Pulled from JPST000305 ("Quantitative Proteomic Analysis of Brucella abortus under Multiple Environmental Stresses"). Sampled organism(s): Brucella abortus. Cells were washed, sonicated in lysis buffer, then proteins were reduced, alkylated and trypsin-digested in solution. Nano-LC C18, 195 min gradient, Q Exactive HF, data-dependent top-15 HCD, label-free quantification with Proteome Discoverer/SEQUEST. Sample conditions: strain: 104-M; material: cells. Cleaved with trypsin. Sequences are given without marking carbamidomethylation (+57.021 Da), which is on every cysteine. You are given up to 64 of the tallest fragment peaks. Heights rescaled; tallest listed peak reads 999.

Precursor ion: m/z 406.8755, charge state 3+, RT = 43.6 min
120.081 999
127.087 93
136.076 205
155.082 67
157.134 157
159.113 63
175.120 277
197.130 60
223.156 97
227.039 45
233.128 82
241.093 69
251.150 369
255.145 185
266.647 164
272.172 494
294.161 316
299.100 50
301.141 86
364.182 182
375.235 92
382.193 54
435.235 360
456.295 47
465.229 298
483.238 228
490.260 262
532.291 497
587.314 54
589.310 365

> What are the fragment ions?
y1 +R (175.120), y2 +P (272.172), y3 +Y (435.235), y4 +P (532.291), y4^2+ (266.647), y5 +G (589.310), b2 +HL (251.150), b3 +M (382.193), b4 +T (483.238), y2-17 (255.145), b3-18 (364.182), b4-18 (465.229), a2 (223.156), internal GP-28 (127.087), internal GP (155.082), F immonium (120.081), Y immonium (136.076)

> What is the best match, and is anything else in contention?
HLMTFGPYPR [very strong, 99%]

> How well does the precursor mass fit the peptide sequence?
A theoretical m/z of 406.8745 puts the error at +2.6 ppm.

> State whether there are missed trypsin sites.
No, none.

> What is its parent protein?
Serine hydrolase family protein (BruAb1_0858, Q57DR0), residues 107 to 116.

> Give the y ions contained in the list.
y1, y2, y3, y4 and y5.